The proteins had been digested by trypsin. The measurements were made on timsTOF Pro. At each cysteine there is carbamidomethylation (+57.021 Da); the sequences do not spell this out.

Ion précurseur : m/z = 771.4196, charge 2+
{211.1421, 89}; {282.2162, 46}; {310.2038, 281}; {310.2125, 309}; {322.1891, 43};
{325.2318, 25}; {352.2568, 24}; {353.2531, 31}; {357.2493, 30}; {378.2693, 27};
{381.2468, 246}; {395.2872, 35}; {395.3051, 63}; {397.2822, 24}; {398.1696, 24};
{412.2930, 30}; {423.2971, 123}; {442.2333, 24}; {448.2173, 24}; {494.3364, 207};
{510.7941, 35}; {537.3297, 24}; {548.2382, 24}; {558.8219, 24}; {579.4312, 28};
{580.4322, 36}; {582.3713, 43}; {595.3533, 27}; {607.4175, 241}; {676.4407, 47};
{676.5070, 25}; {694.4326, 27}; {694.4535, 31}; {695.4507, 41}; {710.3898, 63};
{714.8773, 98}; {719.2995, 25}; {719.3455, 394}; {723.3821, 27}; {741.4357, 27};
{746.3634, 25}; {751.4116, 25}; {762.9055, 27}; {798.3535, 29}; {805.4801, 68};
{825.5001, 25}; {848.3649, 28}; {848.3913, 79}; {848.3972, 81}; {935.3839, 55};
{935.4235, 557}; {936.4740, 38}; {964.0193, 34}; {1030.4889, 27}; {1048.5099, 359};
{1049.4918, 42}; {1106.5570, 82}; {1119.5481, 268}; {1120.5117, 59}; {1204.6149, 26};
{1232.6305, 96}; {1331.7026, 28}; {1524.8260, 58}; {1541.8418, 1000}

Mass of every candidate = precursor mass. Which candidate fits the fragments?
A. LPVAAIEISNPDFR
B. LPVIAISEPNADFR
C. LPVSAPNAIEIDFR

B fits best. Looking at matched b and y ions, we get 7 for A, 15 for B and 6 for C.

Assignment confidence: 0.99
Explained peaks: 211.1421 = b2 | 282.2162 = a3 | 310.2125 = b3 | 322.1891 = y2 | 395.3051 = a4 | 397.2822 = int(VIAI) | 398.1696 = int(PNAD) | 423.2971 = b4 | 494.3364 = b5 | 607.4175 = b6 | 676.4407 = b7-H2O | 694.4535 = b7 | 714.8773 = y13++ | 719.3455 = y6 | 762.9055 = p-NH3++ | 805.4801 = b8-H2O | 848.3913 = y7 | 935.4235 = y8 | 1030.4889 = y9-H2O | 1048.5099 = y9 | 1119.5481 = y10 | 1232.6305 = y11 | 1331.7026 = y12 | 1541.8418 = p